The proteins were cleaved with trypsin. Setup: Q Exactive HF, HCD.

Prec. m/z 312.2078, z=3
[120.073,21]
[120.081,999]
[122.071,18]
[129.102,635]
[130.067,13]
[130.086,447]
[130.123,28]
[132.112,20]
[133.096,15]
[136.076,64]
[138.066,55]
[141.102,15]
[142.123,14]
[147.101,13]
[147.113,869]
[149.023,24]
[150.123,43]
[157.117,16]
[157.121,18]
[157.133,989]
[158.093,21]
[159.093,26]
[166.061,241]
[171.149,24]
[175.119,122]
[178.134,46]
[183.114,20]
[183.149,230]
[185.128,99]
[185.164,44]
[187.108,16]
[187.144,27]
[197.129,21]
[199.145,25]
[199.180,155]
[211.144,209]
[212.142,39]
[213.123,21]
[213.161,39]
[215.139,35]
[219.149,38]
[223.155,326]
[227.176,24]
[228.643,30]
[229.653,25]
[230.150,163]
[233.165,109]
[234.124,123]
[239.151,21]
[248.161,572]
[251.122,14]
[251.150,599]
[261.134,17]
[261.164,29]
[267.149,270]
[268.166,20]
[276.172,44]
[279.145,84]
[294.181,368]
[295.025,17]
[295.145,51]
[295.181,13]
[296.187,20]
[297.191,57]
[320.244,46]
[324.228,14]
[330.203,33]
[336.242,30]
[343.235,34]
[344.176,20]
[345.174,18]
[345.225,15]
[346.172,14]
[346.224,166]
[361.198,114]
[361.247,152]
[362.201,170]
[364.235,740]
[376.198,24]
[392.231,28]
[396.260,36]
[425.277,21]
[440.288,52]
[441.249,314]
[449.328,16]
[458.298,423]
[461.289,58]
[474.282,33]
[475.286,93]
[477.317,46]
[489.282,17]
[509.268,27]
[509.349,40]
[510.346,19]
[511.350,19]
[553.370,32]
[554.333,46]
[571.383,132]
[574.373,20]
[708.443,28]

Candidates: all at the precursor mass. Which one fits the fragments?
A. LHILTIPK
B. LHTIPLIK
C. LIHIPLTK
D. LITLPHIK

LIHIPLTK, listed as C.

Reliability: 99%
Annotated peaks: y1 (147.113), b3 (364.235), y1-H2O (129.102), y2 (248.161), y1-NH3 (130.086), y4 (458.298), b3-H2O (346.224), y2-H2O (230.150), a2 (199.180), y3 (361.247), y5 (571.383), internal IHIP (461.289), y4-H2O (440.288), b4 (477.317), y3-H2O (343.235), y5-H2O (553.370), a3 (336.242), y6 (708.443), y4++ (229.653), b2 (227.176), internal IPLT (425.277), b5 (574.373), internal IPL (324.228)